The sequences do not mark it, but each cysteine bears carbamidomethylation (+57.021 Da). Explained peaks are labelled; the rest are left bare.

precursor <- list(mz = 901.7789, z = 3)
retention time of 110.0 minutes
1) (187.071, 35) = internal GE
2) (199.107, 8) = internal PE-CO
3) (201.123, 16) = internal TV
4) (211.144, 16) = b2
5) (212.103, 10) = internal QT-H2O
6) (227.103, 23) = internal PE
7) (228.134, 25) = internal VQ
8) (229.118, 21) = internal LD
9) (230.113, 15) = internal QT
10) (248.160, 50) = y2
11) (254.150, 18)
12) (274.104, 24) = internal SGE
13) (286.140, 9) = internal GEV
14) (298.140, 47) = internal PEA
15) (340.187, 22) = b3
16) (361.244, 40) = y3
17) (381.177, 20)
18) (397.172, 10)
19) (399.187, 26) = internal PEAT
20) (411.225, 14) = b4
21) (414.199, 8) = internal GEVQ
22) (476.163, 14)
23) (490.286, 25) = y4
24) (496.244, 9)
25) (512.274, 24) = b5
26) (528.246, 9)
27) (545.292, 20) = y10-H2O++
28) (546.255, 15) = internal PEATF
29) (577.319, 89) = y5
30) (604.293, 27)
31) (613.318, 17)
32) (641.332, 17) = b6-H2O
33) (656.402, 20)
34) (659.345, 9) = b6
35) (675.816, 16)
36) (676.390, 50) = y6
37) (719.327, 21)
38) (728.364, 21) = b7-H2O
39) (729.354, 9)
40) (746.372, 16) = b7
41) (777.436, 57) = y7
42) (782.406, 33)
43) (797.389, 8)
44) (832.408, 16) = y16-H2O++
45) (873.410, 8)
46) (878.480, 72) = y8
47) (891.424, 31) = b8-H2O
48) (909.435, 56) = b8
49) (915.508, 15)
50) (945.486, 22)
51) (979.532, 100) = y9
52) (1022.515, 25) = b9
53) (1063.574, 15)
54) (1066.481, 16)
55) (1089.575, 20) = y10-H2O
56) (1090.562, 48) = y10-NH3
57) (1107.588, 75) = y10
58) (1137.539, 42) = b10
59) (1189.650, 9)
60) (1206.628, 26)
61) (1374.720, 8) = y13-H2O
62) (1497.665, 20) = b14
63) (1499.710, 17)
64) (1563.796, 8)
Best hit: LPEATFSYLDSSGEVQTTTVSELTK
Estimated confidence: very strong, 99%
Lower-ranked matches: none in contention
PTMs: none; Backbone bonds with an ion: 19 of 24; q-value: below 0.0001; Observed mass: 2702.315 Da

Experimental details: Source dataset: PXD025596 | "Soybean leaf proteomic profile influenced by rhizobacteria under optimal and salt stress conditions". The sample derives from Glycine max. Sample details: material: leaf; setting: growth chamber, vermiculite; time: 28 days after planting. Protein digestion was performed with trypsin. Run on Q Exactive HF.